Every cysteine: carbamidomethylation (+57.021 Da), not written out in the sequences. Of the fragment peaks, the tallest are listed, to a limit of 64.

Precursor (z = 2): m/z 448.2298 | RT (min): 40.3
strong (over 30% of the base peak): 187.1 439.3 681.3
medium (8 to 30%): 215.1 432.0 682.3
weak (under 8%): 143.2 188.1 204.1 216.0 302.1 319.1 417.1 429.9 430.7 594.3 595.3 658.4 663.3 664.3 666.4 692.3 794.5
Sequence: TLSFQDGK (0.99)
Mods: none; Theoretical neutral mass: 894.4447 Da; Intensity explained: 88%; Bond coverage: 4 of 7; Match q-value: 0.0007; Source protein: Membrane dipeptidase (HNR31_003388, A0A7V9Z9Q7); Location: 18-25; Protein's organism: Thermaerobacillus caldiproteolyticus; Measured neutral mass: 894.445 Da; Stretches of unproven order: T1-L2, F4-Q5, G7-K8
Fragment matches:
681.3: y6
439.3: parent-H2O++
187.1: a2
682.3: y6 iso1
215.1: b2
594.3: y5
692.3: b6
204.1: y2
595.3: y5 iso1
319.1: y3

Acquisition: Taxonomy: Thermaerobacillus caldiproteolyticus. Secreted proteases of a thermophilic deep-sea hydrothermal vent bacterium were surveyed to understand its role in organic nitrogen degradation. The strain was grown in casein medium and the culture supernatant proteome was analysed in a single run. Sample details: strain: 1A02591; material: culture supernatant (secretome); medium: casein medium (0.3% casein, 0.2% yeast extract, artificial seawater, pH 7.5); time: 12 h growth at 55°C; extract: TCA/acetone precipitated proteins, trypsin digest; genome: JAEILW000000000. Protein digestion was performed with trypsin. Instrument = LTQ Orbitrap Elite; fragmentation = CID. Fragments were measured at unit resolution, so match them within 0.5 m/z.